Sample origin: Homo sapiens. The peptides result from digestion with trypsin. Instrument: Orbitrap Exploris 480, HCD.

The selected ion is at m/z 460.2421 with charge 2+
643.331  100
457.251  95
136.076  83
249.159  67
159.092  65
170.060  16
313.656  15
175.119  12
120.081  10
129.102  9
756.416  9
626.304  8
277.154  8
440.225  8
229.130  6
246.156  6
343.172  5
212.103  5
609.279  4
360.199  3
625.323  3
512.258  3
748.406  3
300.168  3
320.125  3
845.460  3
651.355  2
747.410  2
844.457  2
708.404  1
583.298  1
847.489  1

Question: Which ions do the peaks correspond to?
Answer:
| m/z | ion |
|---|---|
| 175.119 | y1 |
| 246.156 | y2 |
| 360.199 | y3 |
| 457.251 | y4 |
| 229.130 | y4^2 |
| 643.331 | y5 |
| 756.416 | y6 |
| 277.154 | b2 |
| 343.172 | y3-NH3 |
| 440.225 | y4-NH3 |
| 626.304 | y5-NH3 |
| 313.656 | y5-NH3^2 |
| 249.159 | a2 |
| 212.103 | internal PN |
| 300.168 | internal IW |
| 136.076 | immonium Y |
| 159.092 | immonium W |

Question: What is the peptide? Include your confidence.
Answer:
1) YIWPNAR, 0.99

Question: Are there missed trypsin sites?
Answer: No site was missed.

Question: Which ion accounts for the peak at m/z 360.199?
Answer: At m/z 360.199 the ion is y3, which denotes the last 3 residues (NAR), charge 1+.

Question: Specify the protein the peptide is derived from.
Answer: Methylcrotonoyl-CoA carboxylase beta chain, mitochondrial (MCCC2, Q9HCC0), residues 463 to 469.

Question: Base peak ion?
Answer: The peak at m/z 643.331 belongs to y5, i.e. the last 5 residues (WPNAR), charge 1+.